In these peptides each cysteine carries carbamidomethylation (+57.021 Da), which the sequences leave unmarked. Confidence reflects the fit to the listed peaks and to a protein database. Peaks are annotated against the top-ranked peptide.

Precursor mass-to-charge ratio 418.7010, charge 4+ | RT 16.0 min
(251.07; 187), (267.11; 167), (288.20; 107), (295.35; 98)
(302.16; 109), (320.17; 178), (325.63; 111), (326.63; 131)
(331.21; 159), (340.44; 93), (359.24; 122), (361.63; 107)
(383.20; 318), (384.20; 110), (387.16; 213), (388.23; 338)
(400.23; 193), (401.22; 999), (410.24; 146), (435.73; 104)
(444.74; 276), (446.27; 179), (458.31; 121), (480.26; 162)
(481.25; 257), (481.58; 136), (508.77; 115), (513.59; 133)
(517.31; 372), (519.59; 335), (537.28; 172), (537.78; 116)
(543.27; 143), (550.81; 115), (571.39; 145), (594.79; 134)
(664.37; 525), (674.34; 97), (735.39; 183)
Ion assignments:
288.20 y2
359.24 y3
446.27 y4
517.31 y5
664.37 y6
401.22 y7^2+
444.74 y8^2+
480.26 y9^2+
508.77 y10^2+
537.28 y11^2+
594.79 y12^2+
481.25 y14^3+
519.59 y15^3+
387.16 b3
435.73 y8-18^2+
Best match: DDRPDGGASHFASAIR (prob. 99%)
Modified residues: none; Formula: C69H106N24O25; Cleavages seen: 14 of 15; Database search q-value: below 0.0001; Protein: Lipoyl synthase (lipA, Q1D4N0)

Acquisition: The analysed material came from Myxococcus xanthus DK 1622. Experimental condition: strain: DK1622 background; material: cells. The digesting enzyme was trypsin. Fragmentation: HCD; instrument: Orbitrap Exploris 480.